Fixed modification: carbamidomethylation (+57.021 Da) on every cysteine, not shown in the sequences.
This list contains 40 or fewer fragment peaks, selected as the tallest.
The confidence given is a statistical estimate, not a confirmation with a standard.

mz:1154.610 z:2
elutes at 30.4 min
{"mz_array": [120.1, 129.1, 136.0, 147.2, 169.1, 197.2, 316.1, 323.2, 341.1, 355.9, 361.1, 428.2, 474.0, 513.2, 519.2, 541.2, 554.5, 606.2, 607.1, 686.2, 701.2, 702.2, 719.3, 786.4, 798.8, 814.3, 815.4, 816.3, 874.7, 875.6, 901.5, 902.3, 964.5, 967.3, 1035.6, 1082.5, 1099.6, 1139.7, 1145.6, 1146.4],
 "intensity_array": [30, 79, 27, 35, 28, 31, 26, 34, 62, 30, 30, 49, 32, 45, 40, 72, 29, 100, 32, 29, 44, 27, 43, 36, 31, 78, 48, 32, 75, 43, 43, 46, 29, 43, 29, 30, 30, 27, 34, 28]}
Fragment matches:
- y(1) +K, 147.2
- y(5), 519.2
- y(6) +S, 606.2
- y(7) +L, 719.3
- y(9) +TF, 967.3
- y(10) +D, 1082.5
- b(3) +KVI, 341.1
- b(4) +S, 428.2
- b(5) +L, 541.2
- b(6) +C, 701.2
- b(7) +I, 814.3
- b(8) +S, 901.5
- b(3)-H2O, 323.2
- a(5), 513.2
- parent-H2O++, 1145.6
- F immonium, 120.1
- y(6) isotope, 607.1
- b(7) isotope, 815.4
Best hit: KVISLCISPVEDTFLSGSLDK, probability 0.99
PTMs: only the fixed ones
Chemical formula: C102H170N24O34S
Theoretical neutral mass: 2307.2032 Da
Cleavages seen: 12 of 20
Species: Drosophila melanogaster
Observed mass: 2307.205 Da

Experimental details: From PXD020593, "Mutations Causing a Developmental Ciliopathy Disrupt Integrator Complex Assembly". Species listed for the study: Drosophila melanogaster and Homo sapiens. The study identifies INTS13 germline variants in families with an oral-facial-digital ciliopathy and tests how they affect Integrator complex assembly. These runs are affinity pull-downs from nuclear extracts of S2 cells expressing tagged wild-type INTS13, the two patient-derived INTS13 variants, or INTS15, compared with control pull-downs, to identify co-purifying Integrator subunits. Recorded for this sample: strain: S2. Protease used: trypsin. The experiment used Orbitrap Fusion as its mass spectrometer. Fragments were measured at unit resolution, so match them within 0.5 m/z.